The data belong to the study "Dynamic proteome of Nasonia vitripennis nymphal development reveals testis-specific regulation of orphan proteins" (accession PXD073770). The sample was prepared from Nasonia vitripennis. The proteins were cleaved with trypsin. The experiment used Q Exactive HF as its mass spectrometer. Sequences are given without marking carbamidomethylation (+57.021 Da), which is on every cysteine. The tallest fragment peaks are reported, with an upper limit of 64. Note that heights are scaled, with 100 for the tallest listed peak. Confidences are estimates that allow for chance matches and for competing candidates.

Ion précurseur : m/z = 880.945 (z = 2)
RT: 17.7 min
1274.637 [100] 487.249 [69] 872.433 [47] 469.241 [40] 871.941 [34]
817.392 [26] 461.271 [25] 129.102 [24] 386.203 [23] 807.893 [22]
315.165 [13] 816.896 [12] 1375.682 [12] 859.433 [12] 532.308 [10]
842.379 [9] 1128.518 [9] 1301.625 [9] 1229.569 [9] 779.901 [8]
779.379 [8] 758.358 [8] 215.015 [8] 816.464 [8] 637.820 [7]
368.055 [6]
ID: KGEATPEECKVASQVK
Conf.: secure, 99%
Mods: only the fixed ones | Share of listed intensity explained: 85% | Bonds covered: 9 of 15 | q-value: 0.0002 | From protein: 60S ribosomal protein L13 (100116342, K7IV97) | Position in protein: 134-149 | Neutral mass: 1759.875 Da | Order not fixed by the main ion series: G2-E3, P6-E8, C9-V11, S13-Q14
Ions assigned: {"129.10": "y1-H2O+", "315.17": "b3+", "386.20": "b4+", "461.27": "y4+", "469.24": "b5-H2O+", "487.25": "b5+", "532.31": "y5+", "637.82": "y11++", "758.36": "b14++", "779.38": "y14-H2O++", "807.89": "b15++", "816.90": "y15++", "842.38": "b8+", "871.94": "precursor-H2O++", "872.43": "precursor-NH3++", "1229.57": "b11+", "1274.64": "y11+", "1375.68": "y12+"}